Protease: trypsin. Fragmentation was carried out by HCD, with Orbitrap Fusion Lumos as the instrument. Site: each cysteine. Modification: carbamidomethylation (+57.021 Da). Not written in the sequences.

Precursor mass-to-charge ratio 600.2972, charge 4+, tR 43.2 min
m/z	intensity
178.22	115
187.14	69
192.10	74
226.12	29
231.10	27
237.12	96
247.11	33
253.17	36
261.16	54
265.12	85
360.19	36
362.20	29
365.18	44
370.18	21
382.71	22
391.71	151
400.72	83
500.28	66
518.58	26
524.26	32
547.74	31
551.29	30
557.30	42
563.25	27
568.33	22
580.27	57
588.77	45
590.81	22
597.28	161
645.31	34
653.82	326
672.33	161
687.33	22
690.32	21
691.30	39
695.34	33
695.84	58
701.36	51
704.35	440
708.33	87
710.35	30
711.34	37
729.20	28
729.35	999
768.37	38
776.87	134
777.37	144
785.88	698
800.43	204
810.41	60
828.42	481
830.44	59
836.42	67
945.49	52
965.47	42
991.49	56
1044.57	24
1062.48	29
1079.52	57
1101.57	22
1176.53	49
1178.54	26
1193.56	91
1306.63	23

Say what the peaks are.
int. TE	231.10
int. YT-28	237.12
int. YT-18	247.11
b2-17	253.17
y2	261.16
int. YT	265.12
y3	362.20
b7^2	365.18
b4	500.28
y12^3	524.26
b5	557.30
y4-17	563.25
y4	580.27
y9-17^2	588.77
y9^2	597.28
y10-17^2	645.31
y10^2	653.82
b6	672.33
y5-18	690.32
y5-17	691.30
y11-18^2	695.34
y11-17^2	695.84
a7	701.36
y11^2	704.35
y5	708.33
b7-18	711.34
b7	729.35
y12-18^2	776.87
y12-17^2	777.37
y12^2	785.88
a8	800.43
b8-18	810.41
b8	828.42
y6	836.42
y7	965.47
b9	991.49
y8-17	1062.48
y8	1079.52
y9-17	1176.53
y9	1193.56
y10	1306.63

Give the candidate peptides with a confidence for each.
LRTEGDGVYTLNNEKQW(+31.99)TNK, 90%

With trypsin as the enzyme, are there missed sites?
Uncut after R2 and K15; total 2.